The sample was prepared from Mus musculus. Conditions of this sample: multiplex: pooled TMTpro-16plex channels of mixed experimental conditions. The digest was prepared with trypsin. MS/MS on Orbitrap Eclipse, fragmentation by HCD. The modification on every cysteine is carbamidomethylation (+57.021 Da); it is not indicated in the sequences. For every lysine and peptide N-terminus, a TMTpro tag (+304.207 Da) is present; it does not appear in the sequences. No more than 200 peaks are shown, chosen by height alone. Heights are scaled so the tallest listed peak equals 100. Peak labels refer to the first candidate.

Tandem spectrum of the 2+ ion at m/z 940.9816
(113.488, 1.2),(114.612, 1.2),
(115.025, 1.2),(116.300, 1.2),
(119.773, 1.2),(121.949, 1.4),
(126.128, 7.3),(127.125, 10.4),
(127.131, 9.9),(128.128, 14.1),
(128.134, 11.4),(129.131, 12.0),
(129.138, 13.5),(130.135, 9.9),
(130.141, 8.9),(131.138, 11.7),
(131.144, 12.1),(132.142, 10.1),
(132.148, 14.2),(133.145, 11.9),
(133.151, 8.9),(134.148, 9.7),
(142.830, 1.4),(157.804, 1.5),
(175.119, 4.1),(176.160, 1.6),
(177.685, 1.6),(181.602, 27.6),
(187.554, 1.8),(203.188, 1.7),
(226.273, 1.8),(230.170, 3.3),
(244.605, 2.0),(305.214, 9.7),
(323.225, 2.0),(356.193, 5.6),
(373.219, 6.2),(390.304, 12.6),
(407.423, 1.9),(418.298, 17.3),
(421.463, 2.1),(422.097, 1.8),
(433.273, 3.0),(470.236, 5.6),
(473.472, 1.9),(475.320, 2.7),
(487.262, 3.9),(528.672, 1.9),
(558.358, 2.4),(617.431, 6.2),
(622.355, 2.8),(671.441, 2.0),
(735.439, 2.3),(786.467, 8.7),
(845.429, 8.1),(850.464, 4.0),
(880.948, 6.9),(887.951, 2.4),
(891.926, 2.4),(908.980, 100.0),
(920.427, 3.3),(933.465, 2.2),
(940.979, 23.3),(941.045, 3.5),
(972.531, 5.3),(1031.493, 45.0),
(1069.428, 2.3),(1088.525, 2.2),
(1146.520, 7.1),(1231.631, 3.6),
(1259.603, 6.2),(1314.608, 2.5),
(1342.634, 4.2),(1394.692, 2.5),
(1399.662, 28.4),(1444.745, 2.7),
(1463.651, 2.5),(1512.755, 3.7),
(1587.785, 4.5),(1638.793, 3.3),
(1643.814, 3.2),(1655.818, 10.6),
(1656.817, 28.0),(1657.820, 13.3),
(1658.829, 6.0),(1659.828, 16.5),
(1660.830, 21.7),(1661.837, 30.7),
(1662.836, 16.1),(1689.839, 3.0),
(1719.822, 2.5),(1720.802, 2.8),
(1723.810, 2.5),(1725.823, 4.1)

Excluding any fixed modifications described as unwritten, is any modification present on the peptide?
Yes, the peptide has oxidation on M3.

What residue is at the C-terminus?
R, that is, arginine.

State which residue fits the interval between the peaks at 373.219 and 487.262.
The gap comes to 114.043. The residue that fits is asparagine (N), residue mass 114.043.

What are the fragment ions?
y1 at 175.119; y3 at 373.219; y4 at 487.262; y7 at 845.429; y9 at 1031.493; y10 at 1146.520; y11 at 1259.603; y13 at 1463.651; b1 at 418.298; b2 at 475.320; b3 at 622.355; b4 at 735.439; b5 at 850.464; b10 at 1394.692; y3-NH3 at 356.193; y4-NH3 at 470.236; y12-CH4SO at 1342.634; y13-CH4SO at 1399.662; b3-CH4SO at 558.358; b4-CH4SO at 671.441; b5-CH4SO at 786.467; b7-CH4SO at 972.531; b9-CH4SO at 1231.631; b11-CH4SO at 1444.745; b12-H2O at 1587.785; a1 at 390.304; p-CH4SO++ at 908.980; p++ at 940.979; tag ion at 305.214; reporter at 126.128; reporter at 127.125; reporter at 127.131; reporter at 128.128; reporter at 128.134; reporter at 129.131; reporter at 129.138; reporter at 130.135; reporter at 130.141; reporter at 131.138; reporter at 131.144; reporter at 132.142; reporter at 132.148; reporter at 133.145; reporter at 133.151; reporter at 134.148

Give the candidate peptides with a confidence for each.
IGM[+15.9949]IDGECVVNPTR
Probability: 99%
Runners-up: n/a